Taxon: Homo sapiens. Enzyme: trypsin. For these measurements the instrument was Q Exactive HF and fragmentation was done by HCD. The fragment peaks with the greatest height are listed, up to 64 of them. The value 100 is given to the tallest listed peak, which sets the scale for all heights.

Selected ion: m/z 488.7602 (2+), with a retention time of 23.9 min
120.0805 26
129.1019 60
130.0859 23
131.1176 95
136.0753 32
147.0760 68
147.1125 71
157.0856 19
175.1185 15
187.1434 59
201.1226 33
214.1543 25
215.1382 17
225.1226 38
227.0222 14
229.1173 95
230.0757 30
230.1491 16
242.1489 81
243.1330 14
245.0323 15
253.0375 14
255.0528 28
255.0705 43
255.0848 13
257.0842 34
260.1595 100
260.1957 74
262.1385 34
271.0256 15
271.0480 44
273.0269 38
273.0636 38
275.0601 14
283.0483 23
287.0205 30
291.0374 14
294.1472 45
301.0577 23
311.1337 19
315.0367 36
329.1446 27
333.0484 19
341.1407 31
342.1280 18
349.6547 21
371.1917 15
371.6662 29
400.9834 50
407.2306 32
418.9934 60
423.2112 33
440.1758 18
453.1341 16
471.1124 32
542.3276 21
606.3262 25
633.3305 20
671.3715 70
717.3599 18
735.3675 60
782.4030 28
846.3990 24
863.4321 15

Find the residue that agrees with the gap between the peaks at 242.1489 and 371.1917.
The gap amounts to 129.0428; the matching residue is glutamate (E) at residue mass 129.0426.

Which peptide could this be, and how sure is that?
LQEAQIM[Oxidation]K
Estimated confidence: 0.99
Other possibilities: none close

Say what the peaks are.
m/z 147.1125: y1
m/z 294.1472: y2
m/z 407.2306: y3
m/z 606.3262: y5
m/z 735.3675: y6
m/z 863.4321: y7
m/z 242.1489: b2
m/z 371.1917: b3
m/z 129.1019: y1-18
m/z 130.0859: y1-17
m/z 230.1491: y2-64
m/z 542.3276: y5-64
m/z 671.3715: y6-64
m/z 717.3599: y6-18
m/z 846.3990: y7-17
m/z 423.2112: y7-18(2+)
m/z 225.1226: b2-17
m/z 214.1543: a2
m/z 311.1337: internal QEA-18
m/z 329.1446: internal QEA

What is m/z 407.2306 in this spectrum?
For m/z 407.2306, the assignment is y3: the last 3 residues (IMK), charge 1+.

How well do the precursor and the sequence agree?
Error -0.1 ppm vs. calculated m/z 488.7602.

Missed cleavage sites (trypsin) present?
No.